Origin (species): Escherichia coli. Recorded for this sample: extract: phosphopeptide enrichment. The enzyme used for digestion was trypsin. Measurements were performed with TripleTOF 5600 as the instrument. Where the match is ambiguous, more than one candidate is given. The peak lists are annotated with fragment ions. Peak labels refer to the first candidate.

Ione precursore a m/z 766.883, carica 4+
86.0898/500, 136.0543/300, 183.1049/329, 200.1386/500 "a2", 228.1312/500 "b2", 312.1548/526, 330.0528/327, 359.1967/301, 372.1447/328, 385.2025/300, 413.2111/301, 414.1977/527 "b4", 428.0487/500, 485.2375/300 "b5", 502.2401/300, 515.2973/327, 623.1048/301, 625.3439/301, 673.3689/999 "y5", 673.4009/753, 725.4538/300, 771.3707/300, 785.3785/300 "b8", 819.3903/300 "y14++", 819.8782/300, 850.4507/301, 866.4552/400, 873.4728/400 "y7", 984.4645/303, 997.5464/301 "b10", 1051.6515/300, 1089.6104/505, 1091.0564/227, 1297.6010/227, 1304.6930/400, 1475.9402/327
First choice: NIADAVNSVLTDTIADM(+15.99)SQDTSIHEFIK
Probability correct: 0.90
PTMs: oxidation on M17; Monoisotopic mass: 3063.4707 Da; Intensity explained: 30%; Bonds covered: 8 of 27; Source protein: Uncharacterized lipoprotein YajG (yajG, P0ADA5); Protein positions: 161-188; Measured neutral mass: 3063.503 Da